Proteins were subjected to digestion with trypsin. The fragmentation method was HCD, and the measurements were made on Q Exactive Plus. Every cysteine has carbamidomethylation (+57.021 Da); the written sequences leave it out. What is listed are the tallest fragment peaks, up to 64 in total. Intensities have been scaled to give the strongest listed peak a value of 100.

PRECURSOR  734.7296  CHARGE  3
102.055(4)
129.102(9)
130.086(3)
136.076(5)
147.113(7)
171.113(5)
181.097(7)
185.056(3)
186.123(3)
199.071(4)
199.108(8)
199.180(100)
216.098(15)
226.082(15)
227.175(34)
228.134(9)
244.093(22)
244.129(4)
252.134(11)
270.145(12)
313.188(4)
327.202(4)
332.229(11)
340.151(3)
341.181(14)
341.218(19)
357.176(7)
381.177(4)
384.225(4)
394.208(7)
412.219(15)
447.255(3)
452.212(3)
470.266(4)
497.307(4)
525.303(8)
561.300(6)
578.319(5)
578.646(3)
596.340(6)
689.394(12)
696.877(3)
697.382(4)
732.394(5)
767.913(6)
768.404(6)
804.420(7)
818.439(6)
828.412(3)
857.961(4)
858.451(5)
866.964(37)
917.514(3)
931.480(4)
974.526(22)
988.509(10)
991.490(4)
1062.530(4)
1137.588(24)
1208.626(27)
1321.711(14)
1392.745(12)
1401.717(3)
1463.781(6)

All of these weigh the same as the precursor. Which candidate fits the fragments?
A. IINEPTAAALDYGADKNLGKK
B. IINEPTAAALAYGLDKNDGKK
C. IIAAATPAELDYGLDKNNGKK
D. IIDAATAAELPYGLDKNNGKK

B. Looking at matched b and y ions, we get 16 for A, 22 for B, 4 for C and 4 for D.

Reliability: 99%
Assigned peaks:
102.06	Imm-E
129.10	y(1)-H2O
130.09	y(1)-NH3
136.08	Imm-Y
147.11	y(1)
171.11	internal GL
181.10	internal PT-H2O
186.12	internal GK
199.11	internal PT
199.18	a(2)
216.10	internal NE-CO
226.08	internal NE-H2O
227.18	b(2)
228.13	internal IN
244.09	internal NE
244.13	internal DK
252.13	internal PTA-H2O
270.15	internal PTA
327.20	internal AAAL
332.23	y(3)
341.18	internal PTAA
341.22	b(3)
357.18	internal INE
412.22	internal PTAAA
447.26	y(4)
470.27	b(4)
525.30	internal PTAAAL
561.30	y(5)
689.39	y(6)
696.88	y(13)^2
697.38	y(13)^2+i
732.39	y(14)^2
767.91	y(15)^2
804.42	y(7)
818.44	y(16)^2
857.96	y(17)-H2O^2
858.45	y(17)-NH3^2
866.96	y(17)^2
931.48	y(18)^2
974.53	y(9)
988.51	y(19)^2
1137.59	y(10)
1208.63	y(11)
1321.71	y(12)
1392.75	y(13)
1463.78	y(14)